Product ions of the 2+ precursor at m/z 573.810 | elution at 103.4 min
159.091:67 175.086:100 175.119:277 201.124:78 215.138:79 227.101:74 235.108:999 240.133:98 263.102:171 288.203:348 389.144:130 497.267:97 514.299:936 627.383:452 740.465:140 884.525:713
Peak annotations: 235.108 -> a2; 514.299 -> y4; 884.525 -> y8; 627.383 -> y5; 288.203 -> y2; 175.119 -> y1; 263.102 -> b2; 740.465 -> y6; 389.144 -> b4-H2O; 201.124 -> int. SL; 227.101 -> int. PE
Best match: DFGSLIPEIR - 99%
Modifications: none | Molecular formula: C52H83N13O16 | Explained intensity: 91% | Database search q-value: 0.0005

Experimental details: Protease: trypsin. Mass spectrometer used: Q Exactive.